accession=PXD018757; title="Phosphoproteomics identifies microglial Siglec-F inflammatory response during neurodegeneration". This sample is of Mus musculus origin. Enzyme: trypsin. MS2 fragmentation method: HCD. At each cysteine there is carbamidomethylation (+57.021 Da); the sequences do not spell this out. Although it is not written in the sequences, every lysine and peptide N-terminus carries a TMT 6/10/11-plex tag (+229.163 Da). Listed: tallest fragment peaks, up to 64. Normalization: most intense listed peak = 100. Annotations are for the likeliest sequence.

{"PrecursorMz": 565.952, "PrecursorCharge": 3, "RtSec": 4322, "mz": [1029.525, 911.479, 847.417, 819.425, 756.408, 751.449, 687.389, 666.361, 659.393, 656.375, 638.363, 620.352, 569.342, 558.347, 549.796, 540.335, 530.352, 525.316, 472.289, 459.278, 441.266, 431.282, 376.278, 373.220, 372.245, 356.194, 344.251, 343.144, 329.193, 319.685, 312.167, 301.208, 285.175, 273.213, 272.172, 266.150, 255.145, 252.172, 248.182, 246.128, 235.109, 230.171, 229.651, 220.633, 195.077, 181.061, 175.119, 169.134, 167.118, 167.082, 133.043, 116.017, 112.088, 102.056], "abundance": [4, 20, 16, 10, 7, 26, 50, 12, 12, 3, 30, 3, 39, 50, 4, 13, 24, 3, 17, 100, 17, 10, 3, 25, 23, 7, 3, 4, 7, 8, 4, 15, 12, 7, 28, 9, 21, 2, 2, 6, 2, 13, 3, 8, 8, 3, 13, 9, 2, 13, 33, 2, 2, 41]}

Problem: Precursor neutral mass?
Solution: 1694.834 Da, where the mass equals 3 times (m/z − 1.00728).

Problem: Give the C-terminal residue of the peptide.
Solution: Arginine, i.e. R.

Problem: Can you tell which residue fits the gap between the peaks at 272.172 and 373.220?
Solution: A gap of 101.048 fits threonine (T), residue mass 101.048.

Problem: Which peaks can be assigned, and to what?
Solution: [(175.12, "y1"), (272.17, "y2"), (373.22, "y3"), (472.29, "y4"), (569.34, "y5"), (285.18, "y5²⁺"), (301.21, "b1"), (372.25, "b2"), (459.28, "b3"), (558.35, "b4"), (687.39, "b5"), (847.42, "b6"), (255.15, "y2-NH3"), (356.19, "y3-NH3"), (638.36, "y6-H3PO4"), (319.69, "y6-H3PO4²⁺"), (751.45, "y7-H3PO4"), (911.48, "y8-H3PO4"), (441.27, "b3-H2O"), (540.34, "b4-H2O"), (1029.53, "b8-H3PO4"), (273.21, "a1"), (344.25, "a2"), (431.28, "a3"), (530.35, "a4"), (659.39, "a5"), (819.43, "a6"), (102.06, "imm E"), (112.09, "imm R-NH3"), (133.04, "imm C(cam)"), (230.17, "intact tag")]

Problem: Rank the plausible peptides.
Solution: AASVECIS(ph)PVTPR, 99%

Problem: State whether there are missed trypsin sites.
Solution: No missed sites.

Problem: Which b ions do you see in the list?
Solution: b1, b2, b3, b4, b5 and b6.